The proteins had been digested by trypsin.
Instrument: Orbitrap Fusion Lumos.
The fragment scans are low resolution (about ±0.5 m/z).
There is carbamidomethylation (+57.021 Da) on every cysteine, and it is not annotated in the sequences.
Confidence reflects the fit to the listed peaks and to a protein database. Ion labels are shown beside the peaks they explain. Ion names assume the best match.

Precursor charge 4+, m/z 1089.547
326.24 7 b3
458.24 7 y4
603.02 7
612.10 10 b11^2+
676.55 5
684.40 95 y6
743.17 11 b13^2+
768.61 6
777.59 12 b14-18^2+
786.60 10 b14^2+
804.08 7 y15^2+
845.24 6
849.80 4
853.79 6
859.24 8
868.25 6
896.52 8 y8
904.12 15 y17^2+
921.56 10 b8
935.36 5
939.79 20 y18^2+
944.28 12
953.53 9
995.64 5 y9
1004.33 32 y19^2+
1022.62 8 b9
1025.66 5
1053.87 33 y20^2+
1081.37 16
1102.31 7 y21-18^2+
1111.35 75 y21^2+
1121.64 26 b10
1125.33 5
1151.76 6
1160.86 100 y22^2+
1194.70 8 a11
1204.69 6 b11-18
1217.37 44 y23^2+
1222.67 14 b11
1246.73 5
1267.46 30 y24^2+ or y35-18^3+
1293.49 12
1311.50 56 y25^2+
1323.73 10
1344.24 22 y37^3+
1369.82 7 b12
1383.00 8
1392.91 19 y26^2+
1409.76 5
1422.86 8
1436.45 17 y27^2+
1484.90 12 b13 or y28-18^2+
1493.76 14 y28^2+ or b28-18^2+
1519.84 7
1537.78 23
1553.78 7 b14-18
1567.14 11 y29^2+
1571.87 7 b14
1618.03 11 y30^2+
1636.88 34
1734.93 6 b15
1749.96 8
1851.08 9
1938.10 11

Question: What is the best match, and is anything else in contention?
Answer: PLDPDRVQTVTFDSYSTLVDVEAAEAALAERVPDPEPVSR
Conf.: almost certain